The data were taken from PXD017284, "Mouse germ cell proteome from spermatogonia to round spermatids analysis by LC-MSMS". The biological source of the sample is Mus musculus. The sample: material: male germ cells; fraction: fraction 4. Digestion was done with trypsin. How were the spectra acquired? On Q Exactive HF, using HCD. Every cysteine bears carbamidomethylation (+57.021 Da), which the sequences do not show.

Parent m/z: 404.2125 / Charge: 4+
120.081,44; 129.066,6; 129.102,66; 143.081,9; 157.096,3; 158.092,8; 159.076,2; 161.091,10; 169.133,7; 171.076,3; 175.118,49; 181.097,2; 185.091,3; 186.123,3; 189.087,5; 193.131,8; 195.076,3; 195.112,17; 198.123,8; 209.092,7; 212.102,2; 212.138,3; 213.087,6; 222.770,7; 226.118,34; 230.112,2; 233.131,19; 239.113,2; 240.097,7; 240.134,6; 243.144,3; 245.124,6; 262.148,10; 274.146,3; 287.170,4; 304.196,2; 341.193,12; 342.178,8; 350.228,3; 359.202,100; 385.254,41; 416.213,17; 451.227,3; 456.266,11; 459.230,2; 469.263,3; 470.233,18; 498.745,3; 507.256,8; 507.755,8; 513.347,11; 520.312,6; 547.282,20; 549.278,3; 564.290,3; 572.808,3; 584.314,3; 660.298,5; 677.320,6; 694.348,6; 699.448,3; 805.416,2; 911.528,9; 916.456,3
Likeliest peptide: KGTEFNKPQPQPSR
Confidence in the match: firm, 99%
Next best: none found
Chemical formula: C70H112N22O22; Precursor mass error: -7.0 ppm; Explained intensity: 53%; Backbone bonds with an ion: 10 of 13; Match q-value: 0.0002; From protein: DNA excision repair protein ERCC-6-like (Ercc6l, Q8BHK9); Protein positions: 743-756; Protein's organism: Mus musculus; Neutral mass: 1612.821 Da
Identified fragments:
imm. F	120.081
int(PS-CO)	157.096
y1-NH3	158.092
int(GT)	159.076
y1	175.118
int(PS)	185.091
b2	186.123
int(PQ-CO)	198.123
int(PQ)	226.118
int(NK)	243.144
y2-NH3	245.124
y2	262.148
b3	287.170
y3-H2O	341.193
y3-NH3	342.178
y3	359.202
b4	416.213
int(PQPQ)	451.227
y8++	469.263
y4-NH3	470.233
b9-NH3++	507.256
b9-NH3++ isotope	507.755
b10++	564.290
y5	584.314
b6-NH3	660.298
b6	677.320
b7	805.416
Apparently also in the isolation window: STQQQKPDSVKPLR (4+), giving b2 189.087, y3 385.254, y4 513.347, y6 699.448, y8 911.528